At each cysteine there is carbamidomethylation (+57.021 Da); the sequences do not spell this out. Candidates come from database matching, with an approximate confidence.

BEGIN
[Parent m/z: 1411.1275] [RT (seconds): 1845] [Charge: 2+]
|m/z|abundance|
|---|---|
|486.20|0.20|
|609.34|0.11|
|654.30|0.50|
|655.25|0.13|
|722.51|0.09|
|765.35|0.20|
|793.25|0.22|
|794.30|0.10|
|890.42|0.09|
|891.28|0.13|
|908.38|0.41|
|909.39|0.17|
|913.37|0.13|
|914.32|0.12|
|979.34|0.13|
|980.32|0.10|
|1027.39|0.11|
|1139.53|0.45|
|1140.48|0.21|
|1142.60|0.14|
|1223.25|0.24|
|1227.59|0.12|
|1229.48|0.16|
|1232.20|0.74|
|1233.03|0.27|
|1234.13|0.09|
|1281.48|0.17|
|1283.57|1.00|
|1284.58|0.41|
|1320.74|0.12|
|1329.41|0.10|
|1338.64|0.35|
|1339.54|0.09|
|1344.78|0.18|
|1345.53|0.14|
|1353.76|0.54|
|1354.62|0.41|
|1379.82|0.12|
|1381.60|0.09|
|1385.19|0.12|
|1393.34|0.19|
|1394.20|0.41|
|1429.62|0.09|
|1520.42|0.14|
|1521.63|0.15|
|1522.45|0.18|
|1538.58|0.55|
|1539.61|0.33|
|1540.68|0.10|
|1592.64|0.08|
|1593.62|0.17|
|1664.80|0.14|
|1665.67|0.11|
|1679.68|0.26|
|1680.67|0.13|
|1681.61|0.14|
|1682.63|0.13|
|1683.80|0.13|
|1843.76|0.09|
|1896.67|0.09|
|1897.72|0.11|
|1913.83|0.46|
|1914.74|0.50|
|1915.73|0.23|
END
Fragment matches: 486.20 -> y4; 609.34 -> b6; 654.30 -> y6; 655.25 -> y6 isotope; 765.35 -> a8 or y7-NH3; 793.25 -> b8; 794.30 -> b8 isotope; 890.42 -> b9-H2O or b18++; 891.28 -> b9-NH3; 908.38 -> b9; 909.39 -> b9 isotope; 913.37 -> y8; 979.34 -> b10; 1139.53 -> y10; 1140.48 -> y10 isotope; 1142.60 -> b11; 1229.48 -> b12; 1232.20 -> y23++; 1283.57 -> y12; 1284.58 -> y12 isotope; 1353.76 -> y26++; 1381.60 -> y13-NH3; 1521.63 -> b15-NH3; 1538.58 -> b15; 1539.61 -> b15 isotope; 1592.64 -> y15; 1679.68 -> y16; 1680.67 -> y16 isotope; 1913.83 -> y18; 1914.74 -> y18 isotope
Top hit: N(deam)GADHLLADAYSGHDGSPEMQPAPQNK
Estimated probability: 95%
Formula: C118H177N35O44S; Backbone bonds with an ion: 13 of 26; Source protein: NMDA receptor synaptonuclear signaling and neuronal migration factor (NSMF, Q6X4W1); Location: 42-68; Neutral mass: 2820.240 Da; Residues whose order the peaks leave open: G2-D4, H5-L6, L7-A8, G13-D15, G16-S17, P18-E19, M20-Q21, P22-A23, P24-K27

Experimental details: The sample material stems from Homo sapiens. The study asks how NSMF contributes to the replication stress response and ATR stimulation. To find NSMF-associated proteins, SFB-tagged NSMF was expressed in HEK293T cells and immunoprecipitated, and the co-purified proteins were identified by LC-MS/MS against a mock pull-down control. Experimental condition: strain: HEK293T; material: cell lysate; extract: FLAG-M2 immunoprecipitation, in-gel digest. The digesting enzyme was trypsin. Data were collected with CID fragmentation on Orbitrap Fusion Lumos. The fragment scans are low resolution (about ±0.5 m/z).